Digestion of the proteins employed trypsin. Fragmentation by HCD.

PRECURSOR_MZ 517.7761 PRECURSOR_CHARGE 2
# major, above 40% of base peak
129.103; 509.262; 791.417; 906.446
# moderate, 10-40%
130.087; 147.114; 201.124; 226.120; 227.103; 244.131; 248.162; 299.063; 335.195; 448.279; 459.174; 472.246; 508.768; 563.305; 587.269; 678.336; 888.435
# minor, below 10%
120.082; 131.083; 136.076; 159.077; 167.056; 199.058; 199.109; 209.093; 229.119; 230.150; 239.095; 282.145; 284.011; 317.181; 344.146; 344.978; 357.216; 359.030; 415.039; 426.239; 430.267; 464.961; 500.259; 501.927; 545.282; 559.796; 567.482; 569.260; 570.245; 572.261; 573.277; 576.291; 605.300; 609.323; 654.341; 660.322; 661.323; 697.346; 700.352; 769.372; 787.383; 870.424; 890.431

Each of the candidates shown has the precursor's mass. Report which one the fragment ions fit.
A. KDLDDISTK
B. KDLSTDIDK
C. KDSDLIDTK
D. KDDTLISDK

Candidate A, KDLDDISTK. Matched b and y ions: 15 for A, 9 for B, 7 for C and 6 for D.

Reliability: 99%
Fragment matches: 129.103 y1-H2O, 130.087 y1-NH3, 147.114 y1, 201.124 int IS, 226.120 b2-H2O, 227.103 b2-NH3, 229.119 int DL, 230.150 y2-H2O, 244.131 b2, 248.162 y2, 317.181 y3-H2O, 335.195 y3, 344.146 int DLD, 357.216 b3, 430.267 y4-H2O, 448.279 y4, 459.174 int DLDD, 472.246 b4, 508.768 precursor-H2O 2+, 509.262 precursor-NH3 2+, 563.305 y5, 569.260 b5-H2O, 570.245 b5-NH3, 587.269 b5, 660.322 y6-H2O, 678.336 y6, 700.352 b6, 769.372 b7-H2O, 787.383 b7, 791.417 y7, 870.424 b8-H2O, 888.435 b8, 906.446 y8